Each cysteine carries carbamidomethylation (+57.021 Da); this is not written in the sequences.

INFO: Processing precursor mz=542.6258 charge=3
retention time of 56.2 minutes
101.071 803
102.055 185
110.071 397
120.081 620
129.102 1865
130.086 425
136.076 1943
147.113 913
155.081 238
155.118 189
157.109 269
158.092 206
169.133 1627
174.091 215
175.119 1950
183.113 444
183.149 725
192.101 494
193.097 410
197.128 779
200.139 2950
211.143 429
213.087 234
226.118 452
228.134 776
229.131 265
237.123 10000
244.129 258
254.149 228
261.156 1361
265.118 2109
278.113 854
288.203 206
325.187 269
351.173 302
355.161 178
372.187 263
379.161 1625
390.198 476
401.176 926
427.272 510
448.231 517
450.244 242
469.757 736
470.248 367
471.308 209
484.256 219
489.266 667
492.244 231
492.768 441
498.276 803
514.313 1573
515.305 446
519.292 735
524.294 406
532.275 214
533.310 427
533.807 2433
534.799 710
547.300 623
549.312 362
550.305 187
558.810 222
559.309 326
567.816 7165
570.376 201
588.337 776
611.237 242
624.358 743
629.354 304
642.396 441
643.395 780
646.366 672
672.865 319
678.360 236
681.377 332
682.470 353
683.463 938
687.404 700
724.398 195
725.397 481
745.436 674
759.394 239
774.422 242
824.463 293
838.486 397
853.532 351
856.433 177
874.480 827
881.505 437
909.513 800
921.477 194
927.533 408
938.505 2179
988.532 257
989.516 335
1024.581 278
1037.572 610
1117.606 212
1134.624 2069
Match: TYNLPVGGHVVVENK
Est. probability: 99%
Calculated monoisotopic mass: 1624.8573 Da
Cleavages seen: 12 of 14
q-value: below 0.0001
Species: Bacteroides intestinalis
Neutral mass: 1624.856 Da
Annotation: 147.113 y1, 261.156 y2, 390.198 y3, 489.266 y4, 588.337 y5, 687.404 y6, 824.463 y7, 938.505 y9, 469.757 y9^2, 1037.572 y10, 519.292 y10^2, 1134.624 y11, 567.816 y11^2, 624.358 y12^2, 681.377 y13^2, 265.118 b2, 379.161 b3, 492.244 b4, 129.102 y1-H2O, 130.086 y1-NH3, 244.129 y2-NH3, 372.187 y3-H2O, 921.477 y9-NH3, 1117.606 y11-NH3, 558.810 y11-H2O^2, 672.865 y13-NH3^2, 237.123 a2, 169.133 internal-PV-CO, 183.149 internal-LP-CO, 197.128 internal-PV, 200.139 internal-NL-CO, 211.143 internal-LP, 228.134 internal-NL, 254.149 internal-PVG, 278.113 internal-YN, 325.187 internal-NLP, 448.231 internal-PVGGH, 547.300 internal-PVGGHV, 102.055 imm(E), 110.071 imm(H), 136.076 imm(Y)

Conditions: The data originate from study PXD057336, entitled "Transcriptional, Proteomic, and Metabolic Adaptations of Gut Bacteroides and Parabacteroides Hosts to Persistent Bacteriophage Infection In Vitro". Protease: trypsin. Spectra were acquired by HCD fragmentation; the instrument was Orbitrap Exploris 480.